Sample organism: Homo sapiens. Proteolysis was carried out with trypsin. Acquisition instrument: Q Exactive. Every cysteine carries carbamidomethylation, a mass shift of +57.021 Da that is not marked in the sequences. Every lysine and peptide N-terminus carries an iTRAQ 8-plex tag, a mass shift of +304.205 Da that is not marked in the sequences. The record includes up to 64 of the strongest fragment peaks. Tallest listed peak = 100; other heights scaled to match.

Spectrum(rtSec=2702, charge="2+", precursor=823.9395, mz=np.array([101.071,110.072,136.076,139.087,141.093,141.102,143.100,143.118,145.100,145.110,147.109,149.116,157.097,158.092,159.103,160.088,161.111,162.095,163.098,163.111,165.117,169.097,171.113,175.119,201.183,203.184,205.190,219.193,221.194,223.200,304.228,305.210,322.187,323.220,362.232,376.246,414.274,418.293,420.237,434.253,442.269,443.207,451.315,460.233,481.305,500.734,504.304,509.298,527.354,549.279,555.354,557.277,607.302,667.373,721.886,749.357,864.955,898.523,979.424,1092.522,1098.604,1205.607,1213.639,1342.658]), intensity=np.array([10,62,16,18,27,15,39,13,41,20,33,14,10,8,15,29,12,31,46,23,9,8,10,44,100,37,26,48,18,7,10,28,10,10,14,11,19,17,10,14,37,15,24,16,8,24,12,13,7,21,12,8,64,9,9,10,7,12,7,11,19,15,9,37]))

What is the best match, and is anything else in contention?
EDAEHNLVLFR
Estimated probability: 90%
Not ruled out: none in contention

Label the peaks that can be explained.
{"110.07": "Imm-H", "158.09": "y1-NH3", "175.12": "y1", "305.21": "whole tag", "322.19": "y2", "434.25": "b1", "500.73": "b6++", "549.28": "b2", "557.28": "b7++", "749.36": "b4", "898.52": "y7", "1098.60": "y9", "1213.64": "y10"}